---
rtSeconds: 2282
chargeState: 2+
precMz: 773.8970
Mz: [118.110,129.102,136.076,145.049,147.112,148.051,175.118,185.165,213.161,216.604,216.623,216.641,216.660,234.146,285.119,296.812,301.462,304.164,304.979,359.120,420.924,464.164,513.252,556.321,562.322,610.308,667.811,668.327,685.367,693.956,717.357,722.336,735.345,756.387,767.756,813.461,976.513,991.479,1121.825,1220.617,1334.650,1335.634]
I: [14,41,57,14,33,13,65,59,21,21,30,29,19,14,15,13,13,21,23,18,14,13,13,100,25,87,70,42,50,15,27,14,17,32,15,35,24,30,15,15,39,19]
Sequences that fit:
1) IVDGGEYKEPGGGIR | secure, 99%
Mods: none | Theoretical neutral mass: 1545.7787 Da | Precursor mass error: +0.5 ppm | Explained intensity: 58% | Cleavages seen: 8 of 14 | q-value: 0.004 | Precursor neutral mass: 1545.779 Da
Peaks accounted for: {"136.076": "immonium Y", "175.118": "y1", "185.165": "a2", "213.161": "b2", "359.120": "int. DGGE", "556.321": "y6", "610.308": "y12^2", "667.811": "y13^2", "668.327": "y7-NH3", "685.367": "y7", "717.357": "y14^2", "813.461": "y8", "976.513": "y9", "991.479": "b9", "1334.650": "y13"}

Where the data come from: The enzyme used for digestion was trypsin. How were the spectra acquired? On Q Exactive HF-X, using HCD.